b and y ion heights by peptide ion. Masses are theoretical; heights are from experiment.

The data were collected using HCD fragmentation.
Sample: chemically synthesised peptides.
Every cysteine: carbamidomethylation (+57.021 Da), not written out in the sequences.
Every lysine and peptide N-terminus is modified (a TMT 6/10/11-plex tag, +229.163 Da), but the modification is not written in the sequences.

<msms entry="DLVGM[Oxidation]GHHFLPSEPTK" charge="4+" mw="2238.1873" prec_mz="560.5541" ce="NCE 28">
<m_z>239.165 287.692 345.197 376.276 413.876 444.255 451.571 458.281 477.323 478.247 483.922 512.933 546.777 555.947 574.376 614.371 620.311 676.853 703.419 725.379 761.406 768.895 790.451 833.416 955.487</m_z>
<I>2 100 1 21 2 4 7 1 32 2 1 3 18 3 59 1 36 82 1 2 1 8 1 23 2</I>
<annotation>"y(2)^2" "y(3)^2" "b(1)" "y(1)" "b(9)^3" "y(6)^2" "b(10)^3" "b(2)" "y(2)" "b(7)^2" "b(11)^3" "b(12)^3" "b(8)^2" "b(13)^3" "y(3)" "b(4)" "b(9)^2" "b(10)^2" "y(4)" "b(11)^2" "b(5)" "b(12)^2" "y(5)" "b(13)^2" "b(7)"</annotation>
</msms>

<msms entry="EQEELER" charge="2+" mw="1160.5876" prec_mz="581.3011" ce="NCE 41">
<m_z>175.119 304.162 359.213 417.246 487.271 546.288 616.314 675.331 745.357 803.389 858.441</m_z>
<I>100 9 25 23 27 22 51 11 91 23 24</I>
<annotation>"y(1)" "y(2)" "b(1)" "y(3)" "b(2)" "y(4)" "b(3)" "y(5)" "b(4)" "y(6)" "b(5)"</annotation>
</msms>

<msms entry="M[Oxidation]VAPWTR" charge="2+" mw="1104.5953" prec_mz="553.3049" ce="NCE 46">
<m_z>175.119 276.167 377.206 462.246 476.274 547.311 559.299 630.336 729.404</m_z>
<I>100 11 14 5 20 16 32 21 26</I>
<annotation>"y(1)" "y(2)" "b(1)" "y(3)" "b(2)" "b(3)" "y(4)" "y(5)" "y(6)"</annotation>
</msms>

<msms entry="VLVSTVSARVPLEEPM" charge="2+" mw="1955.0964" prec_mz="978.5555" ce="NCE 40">
<m_z>150.058 247.111 329.239 442.323 541.391 571.858 621.393 628.423 669.919 715.333 726.461 729.471 790.982 828.539 855.504 915.571 1041.540 1128.572 1227.640 1328.688 1415.720 1514.788 1627.872</m_z>
<I>7 43 100 72 32 18 1 16 2 6 3 17 9 10 4 7 3 4 3 3 9 5 4</I>
<annotation>"y(1)" "y(2)" "b(1)" "b(2)" "b(3)" "b(9)^2" "b(10)^2" "b(4)" "b(11)^2" "y(6)" "b(12)^2" "b(5)" "b(13)^2" "b(6)" "b(14)^2" "b(7)" "y(9)" "y(10)" "y(11)" "y(12)" "y(13)" "y(14)" "y(15)"</annotation>
</msms>

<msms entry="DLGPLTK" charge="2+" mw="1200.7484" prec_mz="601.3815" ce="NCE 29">
<m_z>345.197 376.276 458.281 477.323 515.303 687.460 725.440 744.482 826.487 857.566</m_z>
<I>89 32 65 24 60 58 14 100 20 61</I>
<annotation>"b(1)" "y(1)" "b(2)" "y(2)" "b(3)" "y(4)" "b(5)" "y(5)" "b(6)" "y(6)"</annotation>
</msms>

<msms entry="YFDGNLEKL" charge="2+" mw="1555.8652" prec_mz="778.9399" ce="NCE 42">
<m_z>132.102 366.247 393.234 489.360 540.302 618.402 655.329 712.350 731.486 826.393 845.529 902.551 939.477 1017.578 1068.520 1164.646</m_z>
<I>1 7 86 56 26 29 100 16 15 54 5 33 16 9 21 11</I>
<annotation>"y(1)" "y(4)^2" "b(1)" "y(2)" "b(2)" "y(3)" "b(3)" "b(4)" "y(4)" "b(5)" "y(5)" "y(6)" "b(6)" "y(7)" "b(7)" "y(8)"</annotation>
</msms>

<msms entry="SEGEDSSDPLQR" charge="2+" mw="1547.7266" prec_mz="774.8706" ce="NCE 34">
<m_z>175.119 317.202 446.245 503.266 513.314 632.309 747.336 802.405 834.368 921.400 1036.427 1103.496</m_z>
<I>8 3 5 1 100 3 13 7 1 1 36 1</I>
<annotation>"y(1)" "b(1)" "b(2)" "b(3)" "y(4)" "b(4)" "b(5)" "y(7)" "b(6)" "b(7)" "b(8)" "y(10)"</annotation>
</msms>

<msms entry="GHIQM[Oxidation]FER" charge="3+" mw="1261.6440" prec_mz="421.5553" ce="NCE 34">
<m_z>175.119 212.629 226.119 269.171 287.192 304.162 333.200 363.666 406.718 424.251 451.230 537.335 598.265 665.393 726.324</m_z>
<I>13 15 1 3 9 5 18 1 5 100 15 17 7 2 6</I>
<annotation>"y(1)" "b(2)^2" "y(3)^2" "b(3)^2" "b(1)" "y(2)" "b(4)^2" "y(5)^2" "b(5)^2" "b(2)" "y(3)" "b(3)" "y(4)" "b(4)" "y(5)"</annotation>
</msms>